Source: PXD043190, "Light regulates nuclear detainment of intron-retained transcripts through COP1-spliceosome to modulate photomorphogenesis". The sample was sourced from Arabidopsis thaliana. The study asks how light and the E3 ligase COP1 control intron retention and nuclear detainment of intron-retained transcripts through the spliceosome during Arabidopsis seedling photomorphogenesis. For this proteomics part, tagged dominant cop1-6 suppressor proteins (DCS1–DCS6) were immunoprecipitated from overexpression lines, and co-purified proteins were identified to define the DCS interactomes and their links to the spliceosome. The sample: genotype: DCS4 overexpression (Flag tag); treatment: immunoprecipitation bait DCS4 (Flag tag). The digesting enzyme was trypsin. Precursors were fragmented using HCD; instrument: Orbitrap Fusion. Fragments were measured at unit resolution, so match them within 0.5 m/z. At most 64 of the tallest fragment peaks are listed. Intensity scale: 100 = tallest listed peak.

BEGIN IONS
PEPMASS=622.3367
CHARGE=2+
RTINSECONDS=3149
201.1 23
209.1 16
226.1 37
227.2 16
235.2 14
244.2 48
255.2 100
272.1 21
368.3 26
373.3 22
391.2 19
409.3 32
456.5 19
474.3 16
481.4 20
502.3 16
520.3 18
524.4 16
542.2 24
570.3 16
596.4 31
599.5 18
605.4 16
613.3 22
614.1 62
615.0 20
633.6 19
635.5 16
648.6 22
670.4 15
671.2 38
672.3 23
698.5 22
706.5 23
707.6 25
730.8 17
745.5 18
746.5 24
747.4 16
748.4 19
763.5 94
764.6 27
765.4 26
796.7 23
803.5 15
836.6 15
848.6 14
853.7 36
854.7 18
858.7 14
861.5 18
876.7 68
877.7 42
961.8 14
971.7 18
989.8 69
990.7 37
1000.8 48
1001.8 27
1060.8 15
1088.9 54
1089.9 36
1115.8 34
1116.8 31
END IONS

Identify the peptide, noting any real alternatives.
KDFGSIDILVH, probability 0.99

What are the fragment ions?
255.2: y2+; 763.5: b7+; 989.8: b9+; 876.7: b8+; 1088.9: b10+; 244.2: b2+; 1000.8: y9+; 877.7: b8+ iso1; 990.7: b9+ iso1; 853.7: y8+; 1089.9: b10+ iso1; 1115.8: y10+; 596.4: y5+; 764.6: b7+ iso1; 1001.8: y9+ iso1; 368.3: y3+; 746.5: b7-NH3+; 796.7: y7+; 648.6: b6+; 373.3: b3-H2O+; 481.4: y4+; 391.2: b3+; 971.7: b9-H2O+; 854.7: y8+ iso1; 745.5: b7-H2O+; 858.7: b8-H2O+

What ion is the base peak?
What appears at m/z 255.2 is y2+, namely the last 2 residues (VH), charge 1+.

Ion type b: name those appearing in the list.
b2, b3, b6, b7, b8, b9 and b10.

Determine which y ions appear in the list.
y2, y3, y4, y5, y7, y8, y9 and y10.

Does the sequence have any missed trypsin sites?
The count is 1, after K1.